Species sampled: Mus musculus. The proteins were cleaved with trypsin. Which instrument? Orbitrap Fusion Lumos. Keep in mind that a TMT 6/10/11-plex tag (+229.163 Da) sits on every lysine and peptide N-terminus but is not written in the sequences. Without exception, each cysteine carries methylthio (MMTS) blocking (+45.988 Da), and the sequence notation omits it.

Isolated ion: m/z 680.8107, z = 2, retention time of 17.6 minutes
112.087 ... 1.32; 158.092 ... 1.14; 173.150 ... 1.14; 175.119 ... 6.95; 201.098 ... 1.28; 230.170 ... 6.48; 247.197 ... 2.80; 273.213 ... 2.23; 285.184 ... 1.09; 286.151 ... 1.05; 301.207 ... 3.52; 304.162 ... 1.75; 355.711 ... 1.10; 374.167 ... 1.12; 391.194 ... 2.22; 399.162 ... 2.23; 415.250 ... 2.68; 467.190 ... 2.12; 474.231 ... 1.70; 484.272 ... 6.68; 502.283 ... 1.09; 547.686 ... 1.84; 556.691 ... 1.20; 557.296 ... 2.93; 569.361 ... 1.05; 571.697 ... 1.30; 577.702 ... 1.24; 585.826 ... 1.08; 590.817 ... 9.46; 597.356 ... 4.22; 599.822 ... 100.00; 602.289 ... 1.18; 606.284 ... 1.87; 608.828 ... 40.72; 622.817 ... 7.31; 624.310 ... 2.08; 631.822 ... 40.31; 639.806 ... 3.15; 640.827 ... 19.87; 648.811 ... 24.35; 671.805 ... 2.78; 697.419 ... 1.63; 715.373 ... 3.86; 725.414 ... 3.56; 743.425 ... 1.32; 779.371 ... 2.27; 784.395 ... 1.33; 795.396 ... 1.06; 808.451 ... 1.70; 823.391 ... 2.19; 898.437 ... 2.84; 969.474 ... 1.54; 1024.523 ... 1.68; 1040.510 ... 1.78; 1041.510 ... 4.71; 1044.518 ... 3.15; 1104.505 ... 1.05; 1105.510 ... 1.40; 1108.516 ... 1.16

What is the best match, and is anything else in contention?
ANS[Phospho]LQM[Oxidation]SER
Confidence: 0.99

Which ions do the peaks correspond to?
| m/z | ion |
|---|---|
| 112.087 | Imm-R-NH3 |
| 158.092 | y1-NH3 |
| 175.119 | y1 |
| 230.170 | whole tag |
| 273.213 | a1 |
| 286.151 | y2-H2O |
| 301.207 | b1 |
| 304.162 | y2 |
| 374.167 | y3-NH3 |
| 391.194 | y3 |
| 415.250 | b2 |
| 474.231 | y4-CH4SO |
| 484.272 | b3-H3PO4 |
| 597.356 | b4-H3PO4 |
| 602.289 | y5-CH4SO |
| 631.822 | parent-H3PO4^2 |
| 648.811 | parent-CH4SO^2 |
| 671.805 | parent-H2O^2 |
| 715.373 | y6-CH4SO |
| 725.414 | b5-H3PO4 |
| 779.371 | y6 |
| 795.396 | a5 |
| 823.391 | b5 |

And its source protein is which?
Nebulin (Neb, A0A571BF58), residues 4166 to 4174.

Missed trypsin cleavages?
The peptide contains none.

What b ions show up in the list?
b1, b2 and b5.

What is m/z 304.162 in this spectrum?
Ion: y2. m/z: 304.162. Corresponds to the last 2 residues (ER), charge 1+.